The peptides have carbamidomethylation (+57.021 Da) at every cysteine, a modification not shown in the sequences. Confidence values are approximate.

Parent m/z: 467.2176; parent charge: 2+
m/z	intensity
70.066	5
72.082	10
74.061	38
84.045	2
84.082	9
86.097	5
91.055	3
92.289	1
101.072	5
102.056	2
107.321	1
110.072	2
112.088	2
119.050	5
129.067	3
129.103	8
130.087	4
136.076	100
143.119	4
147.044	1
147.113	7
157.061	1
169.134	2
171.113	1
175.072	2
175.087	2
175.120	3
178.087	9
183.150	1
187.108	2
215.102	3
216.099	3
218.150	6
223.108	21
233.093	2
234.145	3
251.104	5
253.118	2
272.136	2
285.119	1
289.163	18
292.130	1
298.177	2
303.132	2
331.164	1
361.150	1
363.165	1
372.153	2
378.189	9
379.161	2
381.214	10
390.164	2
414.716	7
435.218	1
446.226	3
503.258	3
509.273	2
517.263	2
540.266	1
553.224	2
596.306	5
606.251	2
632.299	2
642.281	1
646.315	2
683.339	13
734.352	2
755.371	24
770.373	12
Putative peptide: YSSSQYAK 99%
Mods: none
Molecular formula: C41H60N10O15
Theoretical neutral mass: 932.4240 Da
Error: -3.5 ppm
Cleavages seen: 7 of 7
Taxon: Gibberella zeae
Termini: one end was not made by the enzyme
Order not fixed by the main ion series: none
Interpreted peaks:
ion	m/z
y1	147.11
y2	218.15
y3	381.21
y4	509.27
y5	596.31
y6	683.34
y7	770.37
b2	251.10
b5	553.22
y1-H2O	129.10
y1-NH3	130.09
b2-H2O	233.09
a2	223.11
int. SS-H2O	157.06
int. SS	175.07
int. SQ	216.10
int. SSQ-H2O	285.12
int. QY	292.13
int. SSQ	303.13
int. SQY-H2O	361.15
int. QYA	363.17
int. SQY	379.16
int. SSSQ	390.16
imm Q-NH3	84.05
imm K-NH3	84.08
imm Q	101.07
imm Y	136.08

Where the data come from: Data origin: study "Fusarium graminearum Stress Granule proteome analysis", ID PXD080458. The sample under study is from Fusarium graminearum. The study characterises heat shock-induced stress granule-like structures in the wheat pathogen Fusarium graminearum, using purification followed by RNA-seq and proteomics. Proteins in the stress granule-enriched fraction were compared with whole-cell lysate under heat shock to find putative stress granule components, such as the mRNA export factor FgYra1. Sample conditions: extract: stress granule-enriched fraction. The enzyme used for digestion was trypsin. MS instrument: Q Exactive.